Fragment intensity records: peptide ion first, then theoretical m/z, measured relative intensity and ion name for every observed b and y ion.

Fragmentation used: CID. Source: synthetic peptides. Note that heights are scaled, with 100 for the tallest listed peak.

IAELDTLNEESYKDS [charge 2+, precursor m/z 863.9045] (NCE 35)
- 314.171 : 9 (b3)
- 349.172 : 18 (y3)
- 427.255 : 8 (b4)
- 429.180 : 5 (y7++)
- 486.201 : 1 (y8++)
- 512.235 : 13 (y4)
- 542.282 : 11 (b5)
- 593.267 : 1 (y10++)
- 599.267 : 28 (y5)
- 643.330 : 12 (b6)
- 650.781 : 1 (y11++)
- 707.323 : 2 (y12++)
- 728.310 : 19 (y6)
- 753.870 : 7 (b13++)
- 756.414 : 21 (b7)
- 771.844 : 15 (y13++)
- 807.362 : 5 (y14++)
- 811.383 : 100 (b14++)
- 857.352 : 1 (y7)
- 870.457 : 3 (b8)
- 971.395 : 46 (y8)
- 999.499 : 13 (b9)
- 1084.479 : 18 (y9)
- 1128.542 : 22 (b10)
- 1185.527 : 27 (y10)
- 1215.574 : 9 (b11)
- 1300.554 : 35 (y11)
- 1378.637 : 28 (b12)
- 1413.638 : 15 (y12)
- 1506.732 : 3 (b13)
- 1542.681 : 6 (y13)
- 1613.718 : 1 (y14)
- 1621.759 : 1 (b14)

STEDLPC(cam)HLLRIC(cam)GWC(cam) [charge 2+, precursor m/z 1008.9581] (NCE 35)
- 318.130 : 1 (b3)
- 365.128 : 5 (y2)
- 422.149 : 5 (y3)
- 433.157 : 12 (b4)
- 527.237 : 2 (b9++)
- 539.270 : 2 (y8++)
- 546.241 : 8 (b5)
- 582.180 : 16 (y4)
- 607.800 : 5 (y9++)
- 643.293 : 2 (b6)
- 661.830 : 5 (b11++)
- 687.815 : 3 (y10++)
- 695.264 : 12 (y5)
- 718.372 : 9 (b12++)
- 736.341 : 68 (y11++)
- 792.883 : 100 (y12++)
- 798.387 : 47 (b13++)
- 803.324 : 6 (b7)
- 826.898 : 36 (b14++)
- 850.397 : 24 (y13++)
- 851.365 : 65 (y6)
- 914.918 : 20 (y14++)
- 940.383 : 18 (b8)
- 964.449 : 58 (y7)
- 965.442 : 35 (y15++)
- 1053.467 : 22 (b9)
- 1077.533 : 33 (y8)
- 1166.551 : 35 (b10)
- 1214.592 : 25 (y9)
- 1322.652 : 21 (b11)
- 1374.623 : 8 (y10)
- 1435.736 : 42 (b12)
- 1471.676 : 96 (y11)
- 1584.760 : 3 (y12)
- 1595.767 : 3 (b13)
- 1652.788 : 6 (b14)
- 1699.786 : 1 (y13)
- 1828.829 : 1 (y14)
- 1838.868 : 1 (b15)

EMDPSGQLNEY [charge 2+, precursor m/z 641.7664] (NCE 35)
- 182.081 : 14 (y1)
- 261.090 : 2 (b2)
- 311.124 : 16 (y2)
- 376.117 : 20 (b3)
- 425.167 : 34 (y3)
- 473.170 : 100 (b4)
- 538.251 : 82 (y4)
- 560.202 : 29 (b5)
- 617.224 : 21 (b6)
- 666.309 : 9 (y5)
- 723.331 : 20 (y6)
- 745.282 : 83 (b7)
- 810.363 : 94 (y7)
- 858.366 : 44 (b8)
- 907.416 : 69 (y8)
- 972.409 : 98 (b9)
- 1022.443 : 2 (y9)
- 1101.452 : 74 (b10)
- 1153.483 : 1 (y10)

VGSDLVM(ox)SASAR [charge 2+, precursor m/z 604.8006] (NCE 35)
- 175.119 : 2 (y1)
- 244.129 : 3 (b3)
- 246.156 : 6 (y2)
- 319.650 : 1 (y6++)
- 333.188 : 25 (y3)
- 359.156 : 11 (b4)
- 369.184 : 5 (y7++)
- 404.225 : 14 (y4)
- 472.240 : 25 (b5)
- 483.240 : 2 (y9++)
- 491.257 : 48 (y5)
- 526.756 : 16 (y10++)
- 555.266 : 9 (y11++)
- 571.309 : 18 (b6)
- 638.293 : 100 (y6)
- 718.344 : 10 (b7)
- 737.361 : 90 (y7)
- 805.376 : 3 (b8)
- 850.445 : 25 (y8)
- 876.413 : 9 (b9)
- 963.445 : 2 (b10)
- 965.472 : 11 (y9)
- 1034.482 : 4 (b11)
- 1052.504 : 6 (y10)
- 1109.526 : 7 (y11)

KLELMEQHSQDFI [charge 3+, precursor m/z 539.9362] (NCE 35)
- 186.118 : 1 (b3++)
- 242.186 : 1 (b2)
- 279.170 : 2 (y2)
- 308.180 : 1 (b5++)
- 371.229 : 1 (b3)
- 372.702 : 1 (b6++)
- 373.677 : 1 (y6++)
- 394.197 : 1 (y3)
- 436.731 : 1 (b7++)
- 484.313 : 1 (b4)
- 502.228 : 1 (y8++)
- 505.260 : 2 (b8++)
- 522.256 : 5 (y4)
- 548.776 : 1 (b9++)
- 567.748 : 1 (y9++)
- 609.288 : 1 (y5)
- 612.806 : 3 (b10++)
- 615.353 : 1 (b5)
- 624.290 : 1 (y10++)
- 670.319 : 23 (b11++)
- 688.811 : 1 (y11++)
- 743.853 : 93 (b12++)
- 744.396 : 100 (b6)
- 746.347 : 4 (y6)
- 872.455 : 1 (b7)
- 874.405 : 1 (y7)
- 1003.448 : 1 (y8)
- 1009.514 : 1 (b8)
- 1096.546 : 1 (b9)
- 1339.631 : 1 (b11)

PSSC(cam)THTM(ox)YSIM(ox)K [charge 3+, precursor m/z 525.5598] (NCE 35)
- 185.092 : 6 (b2)
- 272.124 : 1 (b3)
- 294.148 : 5 (y2)
- 329.167 : 1 (y5++)
- 335.634 : 4 (b6++)
- 386.158 : 5 (b7++)
- 407.232 : 1 (y3)
- 432.155 : 4 (b4)
- 453.209 : 9 (y7++)
- 459.676 : 5 (b8++)
- 521.738 : 1 (y8++)
- 533.202 : 1 (b5)
- 541.208 : 1 (b9++)
- 572.262 : 4 (y9++)
- 584.724 : 5 (b10++)
- 641.266 : 5 (b11++)
- 652.278 : 7 (y10++)
- 657.328 : 10 (y5)
- 670.261 : 8 (b6)
- 695.794 : 85 (y11++)
- 714.783 : 10 (b12++)
- 739.310 : 100 (y12++)
- 771.309 : 1 (b7)
- 804.363 : 4 (y6)
- 905.411 : 3 (y7)
- 918.344 : 1 (b8)
- 1042.470 : 1 (y8)
- 1081.408 : 1 (b9)
- 1143.517 : 1 (y9)
- 1168.440 : 1 (b10)
- 1281.524 : 1 (b11)